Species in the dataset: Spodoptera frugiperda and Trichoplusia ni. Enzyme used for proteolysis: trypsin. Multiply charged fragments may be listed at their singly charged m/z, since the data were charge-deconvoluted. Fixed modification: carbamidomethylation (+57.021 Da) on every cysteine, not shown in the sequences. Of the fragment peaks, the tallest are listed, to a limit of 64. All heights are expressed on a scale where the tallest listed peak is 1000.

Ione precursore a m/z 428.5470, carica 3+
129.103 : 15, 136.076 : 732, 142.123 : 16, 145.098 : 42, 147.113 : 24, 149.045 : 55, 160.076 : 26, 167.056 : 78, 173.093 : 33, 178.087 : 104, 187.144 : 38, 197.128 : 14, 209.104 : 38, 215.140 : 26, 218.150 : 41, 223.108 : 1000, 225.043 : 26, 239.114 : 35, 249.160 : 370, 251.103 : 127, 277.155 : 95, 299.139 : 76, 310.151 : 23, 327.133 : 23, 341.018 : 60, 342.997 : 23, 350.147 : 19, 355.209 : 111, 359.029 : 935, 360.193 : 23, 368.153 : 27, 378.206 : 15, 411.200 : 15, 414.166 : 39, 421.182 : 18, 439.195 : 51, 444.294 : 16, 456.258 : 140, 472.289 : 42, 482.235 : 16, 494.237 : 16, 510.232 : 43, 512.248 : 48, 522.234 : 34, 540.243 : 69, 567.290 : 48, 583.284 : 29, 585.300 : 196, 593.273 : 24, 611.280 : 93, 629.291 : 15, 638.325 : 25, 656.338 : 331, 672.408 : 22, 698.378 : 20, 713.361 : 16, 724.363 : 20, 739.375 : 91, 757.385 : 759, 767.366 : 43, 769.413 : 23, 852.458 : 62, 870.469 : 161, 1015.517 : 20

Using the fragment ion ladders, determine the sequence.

Precursor m/z 428.5470 at 3+ works out to 1282.619 Da neutral mass.

With water plus a proton (19.018) as the starting point, the y ladder from the C-terminus reads:
y1 147.113: +128.095 = K
y2 218.150: +71.037 = A
y3 355.209: +137.059 = H
y4 456.258: +101.049 = T
y5 585.300: +129.042 = E
y6 656.338: +71.038 = A
y7 757.385: +101.047 = T
y8 870.469: +113.084 = L/I
What remains between the final y ion and the whole peptide (MH+)? 413.16 = unidentified residues

Reading from the N-terminal end, the b series starts at a proton (1.007):
b2 251.103: +250.096 = possibly S + Y (order not shown)
b3 414.166: +163.063 = Y

Together the steps give [gap 250.096]YLTAETHAK, with each open stretch written as its mass. L is written for L/I.

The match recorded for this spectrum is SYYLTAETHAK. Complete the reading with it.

250.096 = SY (calculated 250.095)
Its calculated mass is 1282.619 Da, and the precursor gives 1282.619.

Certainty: very strong, 99%
Matched peaks:
y1-H2O 129.103
imm(Y) 136.076
int. TA-CO 145.098
y1 147.113
int. TA 173.093
int. LT-CO 187.144
int. LT-H2O 197.128
int. HA 209.104
int. LT 215.140
y2 218.150
a2 223.108
int. TH 239.114
int. YL-CO 249.160
b2 251.103
int. YL 277.155
int. YY-CO 299.139
int. THA 310.151
int. YY 327.133
y3 355.209
int. YLT-H2O 360.193
int. YLT 378.206
b3 414.166
int. AETH 439.195
y4 456.258
y5-H2O 567.290
y5 585.300
y6-H2O 638.325
y6 656.338
y7-H2O 739.375
y7 757.385
y8-H2O 852.458
y8 870.469
y9-H2O 1015.517